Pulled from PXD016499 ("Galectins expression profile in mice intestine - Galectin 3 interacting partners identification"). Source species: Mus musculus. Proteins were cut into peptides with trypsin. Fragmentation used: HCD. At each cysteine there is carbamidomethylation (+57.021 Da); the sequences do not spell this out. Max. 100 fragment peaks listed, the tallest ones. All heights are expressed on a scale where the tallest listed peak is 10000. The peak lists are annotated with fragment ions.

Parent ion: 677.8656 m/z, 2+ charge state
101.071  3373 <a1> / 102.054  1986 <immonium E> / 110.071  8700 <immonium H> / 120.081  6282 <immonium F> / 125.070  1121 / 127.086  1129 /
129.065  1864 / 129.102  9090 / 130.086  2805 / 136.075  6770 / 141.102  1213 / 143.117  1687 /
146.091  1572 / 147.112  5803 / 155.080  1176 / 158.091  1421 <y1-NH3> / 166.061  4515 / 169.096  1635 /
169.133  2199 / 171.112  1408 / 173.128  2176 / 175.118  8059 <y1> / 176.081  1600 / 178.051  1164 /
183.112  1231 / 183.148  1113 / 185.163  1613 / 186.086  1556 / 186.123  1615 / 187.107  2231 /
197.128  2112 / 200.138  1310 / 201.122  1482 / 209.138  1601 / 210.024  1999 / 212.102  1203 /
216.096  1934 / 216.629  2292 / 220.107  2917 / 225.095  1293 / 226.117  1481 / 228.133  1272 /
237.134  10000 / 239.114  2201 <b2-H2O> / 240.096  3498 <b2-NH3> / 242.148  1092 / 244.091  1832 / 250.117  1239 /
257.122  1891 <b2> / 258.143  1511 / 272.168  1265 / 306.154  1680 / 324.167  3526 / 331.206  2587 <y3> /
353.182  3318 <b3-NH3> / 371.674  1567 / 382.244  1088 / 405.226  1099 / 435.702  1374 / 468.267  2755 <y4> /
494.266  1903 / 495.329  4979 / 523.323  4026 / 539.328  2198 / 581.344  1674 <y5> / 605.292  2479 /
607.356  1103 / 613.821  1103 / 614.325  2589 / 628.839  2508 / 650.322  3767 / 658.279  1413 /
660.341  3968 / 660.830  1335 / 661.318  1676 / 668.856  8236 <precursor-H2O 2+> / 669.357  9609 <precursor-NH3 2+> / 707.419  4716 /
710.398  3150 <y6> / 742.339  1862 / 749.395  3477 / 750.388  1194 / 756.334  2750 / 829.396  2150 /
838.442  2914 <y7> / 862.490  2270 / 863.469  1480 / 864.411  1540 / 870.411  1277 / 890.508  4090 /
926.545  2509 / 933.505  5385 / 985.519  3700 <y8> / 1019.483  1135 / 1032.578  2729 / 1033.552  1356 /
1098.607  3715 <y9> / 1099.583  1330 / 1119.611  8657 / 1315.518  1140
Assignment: QQLFQELHGVR, 99%
Modified residues: none; Formula: C60H95N19O17; Protein match: Chaperone Ric-8A (Ric8a, Q3TIR3); Species: Mus musculus; Precursor neutral mass: 1353.717 Da; Order not shown by the fragments: G9-V10